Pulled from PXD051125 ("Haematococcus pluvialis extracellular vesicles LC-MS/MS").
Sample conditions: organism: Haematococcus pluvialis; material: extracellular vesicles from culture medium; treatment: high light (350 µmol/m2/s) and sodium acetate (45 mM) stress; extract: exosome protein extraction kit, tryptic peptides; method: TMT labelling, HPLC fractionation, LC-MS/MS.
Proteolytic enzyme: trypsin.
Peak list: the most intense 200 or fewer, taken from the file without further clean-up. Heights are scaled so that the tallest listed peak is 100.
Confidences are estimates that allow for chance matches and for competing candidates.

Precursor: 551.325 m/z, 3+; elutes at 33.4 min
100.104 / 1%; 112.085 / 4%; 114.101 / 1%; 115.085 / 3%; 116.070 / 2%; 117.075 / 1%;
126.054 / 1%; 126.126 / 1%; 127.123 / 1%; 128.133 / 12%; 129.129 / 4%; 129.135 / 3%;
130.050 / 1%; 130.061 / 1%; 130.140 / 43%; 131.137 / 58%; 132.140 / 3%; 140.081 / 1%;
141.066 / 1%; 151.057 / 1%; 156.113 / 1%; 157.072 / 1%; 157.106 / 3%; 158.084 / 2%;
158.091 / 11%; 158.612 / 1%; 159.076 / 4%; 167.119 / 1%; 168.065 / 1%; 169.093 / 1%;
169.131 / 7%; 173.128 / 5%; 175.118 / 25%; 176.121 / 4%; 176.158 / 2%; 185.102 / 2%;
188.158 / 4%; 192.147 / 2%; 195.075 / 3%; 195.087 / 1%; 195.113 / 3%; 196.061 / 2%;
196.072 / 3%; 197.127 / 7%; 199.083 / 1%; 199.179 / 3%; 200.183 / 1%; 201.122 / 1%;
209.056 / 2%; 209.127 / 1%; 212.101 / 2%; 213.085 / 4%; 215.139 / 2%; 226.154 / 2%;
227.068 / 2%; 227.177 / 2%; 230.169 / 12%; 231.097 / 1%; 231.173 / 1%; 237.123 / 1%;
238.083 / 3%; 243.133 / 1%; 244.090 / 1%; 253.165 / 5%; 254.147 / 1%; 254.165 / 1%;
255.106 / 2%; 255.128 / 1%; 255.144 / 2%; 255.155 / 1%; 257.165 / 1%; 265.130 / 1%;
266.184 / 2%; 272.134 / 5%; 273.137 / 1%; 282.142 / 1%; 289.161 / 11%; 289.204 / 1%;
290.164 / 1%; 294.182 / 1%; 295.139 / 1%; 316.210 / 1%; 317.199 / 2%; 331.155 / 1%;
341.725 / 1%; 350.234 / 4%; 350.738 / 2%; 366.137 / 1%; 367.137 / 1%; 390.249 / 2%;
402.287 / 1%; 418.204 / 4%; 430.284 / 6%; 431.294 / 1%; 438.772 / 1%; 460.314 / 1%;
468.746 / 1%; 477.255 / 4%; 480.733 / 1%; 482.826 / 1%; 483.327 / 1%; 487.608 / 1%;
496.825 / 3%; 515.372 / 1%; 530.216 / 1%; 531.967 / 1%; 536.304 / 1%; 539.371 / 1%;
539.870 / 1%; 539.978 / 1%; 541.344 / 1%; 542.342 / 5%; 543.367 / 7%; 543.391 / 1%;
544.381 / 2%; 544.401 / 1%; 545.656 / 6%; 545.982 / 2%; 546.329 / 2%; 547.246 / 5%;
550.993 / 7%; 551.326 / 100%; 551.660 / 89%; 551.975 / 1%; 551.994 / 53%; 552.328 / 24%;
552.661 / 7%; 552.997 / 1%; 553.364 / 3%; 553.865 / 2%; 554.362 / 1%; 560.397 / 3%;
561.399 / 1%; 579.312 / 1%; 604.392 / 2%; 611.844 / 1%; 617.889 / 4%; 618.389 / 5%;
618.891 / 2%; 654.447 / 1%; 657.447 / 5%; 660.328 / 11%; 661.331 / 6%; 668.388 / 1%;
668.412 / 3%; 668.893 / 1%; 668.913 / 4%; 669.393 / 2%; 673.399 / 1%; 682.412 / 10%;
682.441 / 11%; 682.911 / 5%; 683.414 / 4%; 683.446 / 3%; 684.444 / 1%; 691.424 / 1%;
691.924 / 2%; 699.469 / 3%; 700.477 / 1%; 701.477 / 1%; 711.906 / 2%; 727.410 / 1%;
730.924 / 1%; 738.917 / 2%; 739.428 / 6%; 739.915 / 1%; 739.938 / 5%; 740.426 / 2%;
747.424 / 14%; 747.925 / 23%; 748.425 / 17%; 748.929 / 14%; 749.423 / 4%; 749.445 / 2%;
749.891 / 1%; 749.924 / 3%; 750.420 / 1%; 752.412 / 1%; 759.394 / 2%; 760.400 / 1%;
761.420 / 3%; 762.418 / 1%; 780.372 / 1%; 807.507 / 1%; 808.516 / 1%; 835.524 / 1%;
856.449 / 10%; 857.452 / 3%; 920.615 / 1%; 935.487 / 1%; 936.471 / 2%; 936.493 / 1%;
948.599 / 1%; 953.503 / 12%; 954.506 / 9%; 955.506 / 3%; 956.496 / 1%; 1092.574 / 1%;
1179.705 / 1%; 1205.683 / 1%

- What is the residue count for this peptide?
  Residues: 12.

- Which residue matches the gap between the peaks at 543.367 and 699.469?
  The observed gap, 156.102, agrees with the residue mass of arginine (R), 156.101.

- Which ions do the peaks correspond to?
  y1 +R: 175.118
y2 +N: 289.161
y3 +E: 418.204
y4 +E: 547.246
y5 +L: 660.328
y6 +V: 759.394
y7 +P: 856.449
y8 +P: 953.503
y8++: 477.255
y10++ +IR: 611.844
y11++ +L: 668.388
b1 +[TMT6plex]-S: 317.199
b2 +L: 430.284
b3 +I: 543.367
b4 +R: 699.469
b4++: 350.234
b7++ +PPV: 496.825
b8++ +L: 553.364
b9++ +E: 617.889
b10++ +E: 682.412
b11++ +N: 739.428
y1-H2O: 157.106
y1-NH3: 158.091
y2-NH3: 272.134
y4-NH3: 530.216
y8-H2O: 935.487
y8-NH3: 936.471
y8-NH3++: 468.746
y9-NH3: 1092.574
b4-NH3: 682.441
b4-NH3++: 341.725
b5-NH3++: 390.249
b6-NH3++: 438.772
b10-H2O++: 673.399
b11-NH3++: 730.924
a1: 289.204
a2: 402.287
a3: 515.372
parent-NH3+++: 545.656
parent+++: 551.326
int PV-CO: 169.131
int PP: 195.113
int PV: 197.127
int LE-CO: 215.139
int LE: 243.133
int EN: 244.090
int PPV: 294.182
int PPVLE: 536.304
Imm-R-NH3: 112.085
tag ion: 230.169
reporter ion: 126.126
reporter ion: 127.123
reporter ion: 128.133
reporter ion: 129.129
reporter ion: 129.135
reporter ion: 130.140
reporter ion: 131.137
reporter ion isotope: 132.140
y1 isotope: 176.121
tag ion isotope: 231.173
y2-NH3 isotope: 273.137
y2 isotope: 290.164
b4++ isotope: 350.738
parent+++ isotope: 551.660
parent+++ 2nd isotope: 551.994
parent+++ 3rd isotope: 552.328
b8++ isotope: 553.865
b8++ 2nd isotope: 554.362
b9++ isotope: 618.389
b9++ 2nd isotope: 618.891
y5 isotope: 661.331
y11++ isotope: 668.893
b10++ isotope: 682.911
b10++ 2nd isotope: 683.414
b4-NH3 isotope: 683.446
b4-NH3 2nd isotope: 684.444
b4 isotope: 700.477
b4 2nd isotope: 701.477
y6 isotope: 760.400
y7 isotope: 857.452
y8-H2O isotope: 936.493
y8 isotope: 954.506
y8 2nd isotope: 955.506

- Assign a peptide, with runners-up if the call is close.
  1) [TMT6plex]-SLIRPPVLEENR (very strong)

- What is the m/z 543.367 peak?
  The ion b3 accounts for m/z 543.367: the first 3 residues (SLI), charge 1+.